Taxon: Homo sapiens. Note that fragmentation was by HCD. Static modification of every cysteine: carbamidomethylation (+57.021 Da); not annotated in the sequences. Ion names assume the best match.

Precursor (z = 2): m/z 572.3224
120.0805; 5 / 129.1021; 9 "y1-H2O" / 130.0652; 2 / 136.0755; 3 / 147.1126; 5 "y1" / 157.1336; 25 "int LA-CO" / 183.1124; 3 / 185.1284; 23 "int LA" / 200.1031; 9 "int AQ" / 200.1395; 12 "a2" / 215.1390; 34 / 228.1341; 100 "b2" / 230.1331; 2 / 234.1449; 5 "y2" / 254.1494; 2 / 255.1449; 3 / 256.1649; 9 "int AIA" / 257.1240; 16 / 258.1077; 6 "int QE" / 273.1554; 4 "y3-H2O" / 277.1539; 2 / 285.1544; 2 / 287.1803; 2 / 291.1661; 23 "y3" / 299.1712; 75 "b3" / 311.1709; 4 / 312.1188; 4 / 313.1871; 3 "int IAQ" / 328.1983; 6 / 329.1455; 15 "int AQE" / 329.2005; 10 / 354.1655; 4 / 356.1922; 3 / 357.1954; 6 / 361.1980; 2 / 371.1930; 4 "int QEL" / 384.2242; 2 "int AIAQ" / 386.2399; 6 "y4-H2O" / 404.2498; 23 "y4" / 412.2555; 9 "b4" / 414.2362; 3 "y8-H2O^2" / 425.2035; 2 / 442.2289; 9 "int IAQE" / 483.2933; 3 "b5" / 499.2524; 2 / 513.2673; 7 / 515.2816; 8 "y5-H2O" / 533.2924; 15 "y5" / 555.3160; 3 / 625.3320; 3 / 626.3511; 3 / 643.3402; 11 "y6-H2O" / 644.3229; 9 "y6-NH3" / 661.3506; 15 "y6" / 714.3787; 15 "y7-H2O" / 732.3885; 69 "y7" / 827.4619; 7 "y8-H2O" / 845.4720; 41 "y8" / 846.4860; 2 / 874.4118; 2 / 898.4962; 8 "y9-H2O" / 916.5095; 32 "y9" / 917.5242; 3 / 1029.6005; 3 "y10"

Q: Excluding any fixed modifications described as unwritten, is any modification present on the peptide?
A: Yes, the peptide has carbamylation on the N-terminus.

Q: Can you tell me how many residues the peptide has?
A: Residues: 11.

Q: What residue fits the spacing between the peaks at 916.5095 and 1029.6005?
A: Spacing 113.0910 -> leucine or isoleucine (L/I), residue mass 113.0841.

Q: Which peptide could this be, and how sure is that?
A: {"(carb)-ALAIAQELGSK": "99%"}

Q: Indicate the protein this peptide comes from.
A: RuvB-like 1 (RUVBL1, Q9Y265), residues 80 to 90.

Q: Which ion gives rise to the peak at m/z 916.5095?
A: The peak at m/z 916.5095 comes from y9, that is, the last 9 residues (AIAQELGSK), charge 1+.

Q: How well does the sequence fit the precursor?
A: Computed m/z 572.3220, giving +0.6 ppm error.